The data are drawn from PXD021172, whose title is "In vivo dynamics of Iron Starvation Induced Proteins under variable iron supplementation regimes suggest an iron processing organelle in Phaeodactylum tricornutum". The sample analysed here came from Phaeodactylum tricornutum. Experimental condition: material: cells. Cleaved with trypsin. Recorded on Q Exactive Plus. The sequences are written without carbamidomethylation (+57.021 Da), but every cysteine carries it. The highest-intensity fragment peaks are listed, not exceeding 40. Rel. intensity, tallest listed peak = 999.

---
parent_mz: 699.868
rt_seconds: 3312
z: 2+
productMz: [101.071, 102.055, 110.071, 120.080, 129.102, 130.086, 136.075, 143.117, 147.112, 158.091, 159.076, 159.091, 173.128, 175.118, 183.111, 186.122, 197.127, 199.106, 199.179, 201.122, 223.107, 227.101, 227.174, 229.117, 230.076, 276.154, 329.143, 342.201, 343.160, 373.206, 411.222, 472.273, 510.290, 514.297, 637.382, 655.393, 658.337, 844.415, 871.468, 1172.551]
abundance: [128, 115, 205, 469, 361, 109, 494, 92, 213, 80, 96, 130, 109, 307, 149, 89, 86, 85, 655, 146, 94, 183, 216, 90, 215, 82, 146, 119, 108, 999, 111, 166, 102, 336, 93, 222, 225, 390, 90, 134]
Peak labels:
147.112 y1 +K
276.154 y2 +E
373.206 y3 +P
472.273 y4 +V
658.337 y6 +GE
844.415 y7 +W
1172.551 y10 +DNV
227.174 b2 +LL
342.201 b3 +D
129.102 y1-H2O
130.086 y1-NH3
199.179 a2
197.127 VP internal
199.106 PE-CO internal
201.122 LD-CO internal
227.101 PE internal
229.117 LD internal
230.076 DN internal
329.143 DNV internal
343.160 LDN internal
102.055 immonium E
159.091 immonium W
Peptide: LLDNVWGEVPEK - 99%
Mods: none; Theoretical neutral mass: 1397.7191 Da; Share of listed intensity explained: 60%; Backbone bonds with an ion: 8 of 11; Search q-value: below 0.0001; Protein: ABC transporter domain-containing protein (PTTT1_LOCUS159, A0A8J9TC08); Neutral mass: 1397.721 Da